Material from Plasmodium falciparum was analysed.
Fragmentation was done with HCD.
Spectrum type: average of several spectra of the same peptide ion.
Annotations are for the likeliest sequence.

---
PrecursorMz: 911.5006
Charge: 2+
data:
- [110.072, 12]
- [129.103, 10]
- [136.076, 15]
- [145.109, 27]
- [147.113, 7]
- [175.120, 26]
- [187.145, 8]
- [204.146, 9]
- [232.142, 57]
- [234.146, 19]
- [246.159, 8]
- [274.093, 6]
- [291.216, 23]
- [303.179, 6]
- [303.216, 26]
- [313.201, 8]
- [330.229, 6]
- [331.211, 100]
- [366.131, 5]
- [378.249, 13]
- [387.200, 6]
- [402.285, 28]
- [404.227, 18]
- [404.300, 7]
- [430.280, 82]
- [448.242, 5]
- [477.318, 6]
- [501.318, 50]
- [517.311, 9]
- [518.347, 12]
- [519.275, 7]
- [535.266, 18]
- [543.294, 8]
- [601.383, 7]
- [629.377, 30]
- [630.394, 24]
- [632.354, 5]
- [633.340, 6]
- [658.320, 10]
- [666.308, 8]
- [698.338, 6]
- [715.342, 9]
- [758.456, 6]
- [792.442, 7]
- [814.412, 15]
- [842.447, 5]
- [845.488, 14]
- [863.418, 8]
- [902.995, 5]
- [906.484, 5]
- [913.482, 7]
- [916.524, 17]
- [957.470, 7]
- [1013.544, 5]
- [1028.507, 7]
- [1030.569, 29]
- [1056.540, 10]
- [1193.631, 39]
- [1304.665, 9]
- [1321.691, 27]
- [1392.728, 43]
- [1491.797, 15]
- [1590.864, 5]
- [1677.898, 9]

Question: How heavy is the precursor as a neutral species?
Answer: 1820.987 Da, obtained as 2 × (m/z − 1.00728).

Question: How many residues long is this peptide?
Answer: It has 15 residues.

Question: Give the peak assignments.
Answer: 136.076 imm. Y | 145.109 tag ion | 175.120 y1 | 204.146 a1 | 232.142 b1 | 303.179 y2 | 303.216 a2 | 313.201 b2-18 | 331.211 b2 | 387.200 y3-17 | 402.285 a3 | 404.227 y3 | 430.280 b3 | 501.318 b4 | 517.311 y4 | 601.383 a5 | 629.377 b5 | 630.394 y5 | 758.456 y6 | 792.442 b6 | 845.488 y7 | 902.995 p-17^2 | 906.484 b7 | 916.524 y8 | 1013.544 y9-17 | 1030.569 y9 | 1193.631 y10 | 1304.665 y11-17 | 1321.691 y11 | 1392.728 y12 | 1491.797 y13 | 1590.864 y14

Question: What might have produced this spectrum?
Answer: [+144.1021]-SVVAQYNASQLITQR [99%]

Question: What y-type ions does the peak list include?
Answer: y1, y2, y3, y4, y5, y6, y7, y8, y9, y10, y11, y12, y13 and y14.